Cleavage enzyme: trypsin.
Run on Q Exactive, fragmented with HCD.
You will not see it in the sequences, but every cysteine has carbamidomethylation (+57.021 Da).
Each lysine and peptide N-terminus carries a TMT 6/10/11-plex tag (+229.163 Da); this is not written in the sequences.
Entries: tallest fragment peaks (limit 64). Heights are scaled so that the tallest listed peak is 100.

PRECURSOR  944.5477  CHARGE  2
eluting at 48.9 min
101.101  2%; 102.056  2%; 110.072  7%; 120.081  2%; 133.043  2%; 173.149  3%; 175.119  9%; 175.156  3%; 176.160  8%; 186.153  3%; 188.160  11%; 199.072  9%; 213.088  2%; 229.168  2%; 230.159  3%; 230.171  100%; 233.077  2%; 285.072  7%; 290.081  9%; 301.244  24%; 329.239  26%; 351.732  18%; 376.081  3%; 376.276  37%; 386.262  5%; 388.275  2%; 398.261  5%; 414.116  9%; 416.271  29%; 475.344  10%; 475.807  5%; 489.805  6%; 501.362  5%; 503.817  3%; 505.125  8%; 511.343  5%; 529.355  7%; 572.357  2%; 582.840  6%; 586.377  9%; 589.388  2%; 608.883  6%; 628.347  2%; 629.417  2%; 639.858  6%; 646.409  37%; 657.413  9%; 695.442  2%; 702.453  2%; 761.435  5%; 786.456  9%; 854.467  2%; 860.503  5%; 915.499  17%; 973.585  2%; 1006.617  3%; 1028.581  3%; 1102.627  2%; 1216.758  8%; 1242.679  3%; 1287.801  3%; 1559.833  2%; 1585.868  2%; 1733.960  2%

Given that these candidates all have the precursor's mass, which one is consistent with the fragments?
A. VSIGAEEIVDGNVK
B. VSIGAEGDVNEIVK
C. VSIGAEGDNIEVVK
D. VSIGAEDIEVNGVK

VSIGAEEIVDGNVK (A). Number of matched b and y ions: 17 for A, 10 for B, 10 for C and 12 for D.

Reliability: 99%
Peaks accounted for: 102.056 (immonium E) | 230.171 (whole tag) | 301.244 (a1) | 329.239 (b1) | 376.276 (y1) | 388.275 (a2) | 398.261 (b2-H2O) | 416.271 (b2) | 475.344 (y2) | 501.362 (a3) | 511.343 (b3-H2O) | 529.355 (b3) | 572.357 (y3-NH3) | 586.377 (b4) | 589.388 (y3) | 629.417 (a5) | 646.409 (y4) | 657.413 (b5) | 761.435 (y5) | 786.456 (b6) | 860.503 (y6) | 915.499 (b7) | 973.585 (y7) | 1028.581 (b8) | 1102.627 (y8) | 1242.679 (b10)